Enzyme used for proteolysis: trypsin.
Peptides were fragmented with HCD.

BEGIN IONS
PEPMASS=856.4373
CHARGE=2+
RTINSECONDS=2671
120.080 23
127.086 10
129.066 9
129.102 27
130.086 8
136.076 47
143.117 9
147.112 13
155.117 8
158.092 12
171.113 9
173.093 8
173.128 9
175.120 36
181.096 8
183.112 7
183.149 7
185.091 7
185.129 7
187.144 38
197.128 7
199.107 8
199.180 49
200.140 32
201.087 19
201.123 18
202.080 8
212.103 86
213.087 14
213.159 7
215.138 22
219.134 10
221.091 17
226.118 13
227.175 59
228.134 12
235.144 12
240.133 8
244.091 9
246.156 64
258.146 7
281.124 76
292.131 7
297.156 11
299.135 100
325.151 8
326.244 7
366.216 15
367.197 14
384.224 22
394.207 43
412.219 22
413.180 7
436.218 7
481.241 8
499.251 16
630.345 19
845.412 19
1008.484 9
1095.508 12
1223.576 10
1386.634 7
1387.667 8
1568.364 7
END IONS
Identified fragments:
175.120,y_1+
246.156,y_2+
845.412,y_8+
1008.484,y_9+
1095.508,y_10+
1223.576,y_12+
1386.634,y_13+
227.175,b_2+
326.244,b_3+
158.092,y_1-NH3+
199.180,a_2+
244.091,internal GGE
292.131,internal YGA
136.076,imm. Y
Best hit: ILVYGASYGGELQDAR, 0.99
Mods: none
Chemical formula: C76H118N20O25
Theoretical neutral mass: 1710.8577 Da
Mass error: +1.4 ppm
Matched intensity: 28%
Cleavages seen: 8 of 15
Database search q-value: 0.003
Neutral mass: 1710.860 Da
Order not fixed by the main ion series: G5-A6, G9-D14